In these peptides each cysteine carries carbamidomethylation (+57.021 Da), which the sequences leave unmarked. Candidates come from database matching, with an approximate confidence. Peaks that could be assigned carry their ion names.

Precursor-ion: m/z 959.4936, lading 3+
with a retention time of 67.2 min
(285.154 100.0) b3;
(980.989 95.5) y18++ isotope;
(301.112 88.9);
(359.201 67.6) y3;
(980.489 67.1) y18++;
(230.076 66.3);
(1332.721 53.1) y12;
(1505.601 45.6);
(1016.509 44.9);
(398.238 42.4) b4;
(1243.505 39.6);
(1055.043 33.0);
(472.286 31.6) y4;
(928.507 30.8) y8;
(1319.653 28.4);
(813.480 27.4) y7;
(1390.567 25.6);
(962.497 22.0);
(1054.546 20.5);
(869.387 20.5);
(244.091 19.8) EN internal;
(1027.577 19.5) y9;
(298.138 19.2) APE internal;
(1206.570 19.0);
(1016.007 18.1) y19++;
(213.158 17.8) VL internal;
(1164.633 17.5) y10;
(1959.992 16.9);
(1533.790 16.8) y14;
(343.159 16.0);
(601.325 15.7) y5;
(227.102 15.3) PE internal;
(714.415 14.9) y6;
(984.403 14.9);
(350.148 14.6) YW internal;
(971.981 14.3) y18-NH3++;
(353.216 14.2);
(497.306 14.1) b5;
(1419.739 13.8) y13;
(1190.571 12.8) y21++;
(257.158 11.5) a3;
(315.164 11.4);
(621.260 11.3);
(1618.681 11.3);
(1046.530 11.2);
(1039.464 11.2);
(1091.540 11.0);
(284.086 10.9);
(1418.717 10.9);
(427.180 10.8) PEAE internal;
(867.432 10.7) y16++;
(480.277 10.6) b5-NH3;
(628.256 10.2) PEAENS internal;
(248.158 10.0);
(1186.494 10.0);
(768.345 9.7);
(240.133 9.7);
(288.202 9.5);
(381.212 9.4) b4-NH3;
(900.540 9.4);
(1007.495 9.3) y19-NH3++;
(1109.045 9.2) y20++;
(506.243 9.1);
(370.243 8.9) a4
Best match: ANVLVYWAPEAENSPAHVDVIEIPSR (confidence 99%)
Elemental formula: C130H198N34O40; Explained intensity: 56%; Bonds covered: 18 of 25; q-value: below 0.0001; From protein: Eukaryotic translation initiation factor 3 subunit B (PHATRDRAFT_26975, B7FXH3); Protein positions: 353-378; Organism: Phaeodactylum tricornutum; Measured neutral mass: 2875.459 Da; Stretches of unproven order: A1-V3, P9-E10, A11-E12, P15-A16, P24-R26

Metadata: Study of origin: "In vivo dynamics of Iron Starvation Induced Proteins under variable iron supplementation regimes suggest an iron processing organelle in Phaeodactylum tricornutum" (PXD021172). Species sampled: Phaeodactylum tricornutum. Experimental condition: material: cells. For digestion, trypsin was used. Data were collected on Q Exactive Plus.